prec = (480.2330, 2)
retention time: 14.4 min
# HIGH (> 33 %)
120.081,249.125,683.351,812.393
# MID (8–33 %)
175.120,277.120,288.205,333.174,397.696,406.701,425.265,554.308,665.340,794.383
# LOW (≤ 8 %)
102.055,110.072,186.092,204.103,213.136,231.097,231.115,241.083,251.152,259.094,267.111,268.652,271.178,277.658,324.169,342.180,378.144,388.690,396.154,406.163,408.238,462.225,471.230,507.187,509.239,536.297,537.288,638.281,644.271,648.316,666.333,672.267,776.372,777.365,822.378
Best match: FEEELHR 50%; or EFEEHLR 15%; or EFEELHR 5%
The order of two neighbouring residues is in doubt.
Precursor neutral mass: 958.451 Da
Peak identities (best match): imm(E) 102.055; imm(H) 110.072; imm(F) 120.081; y1 175.120; EE-CO internal 231.097; EE-H2O internal 241.083; a2 249.125; LH internal 251.152; EE internal 259.094; y4-H2O^2 268.652; b2 277.120; y4^2 277.658; y5-H2O^2 333.174; y5^2 342.180; y6-H2O^2 397.696; b3 406.163; y6^2 406.701; y3-NH3 408.238; y3 425.265; prec-H2O^2 471.230; EELH internal 509.239; y4-H2O 536.297; y4 554.308; y5-H2O 665.340; y5 683.351; y6-H2O 794.383; y6 812.393

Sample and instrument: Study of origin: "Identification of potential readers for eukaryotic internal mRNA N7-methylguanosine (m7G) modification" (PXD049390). The sample comes from Homo sapiens. Sample details: strain: HepG2; material: cell lysate; extract: biotinylated RNA probe streptavidin pull-down; fraction: gel band 08. Cleaved with trypsin. MS instrument: Orbitrap Fusion Lumos.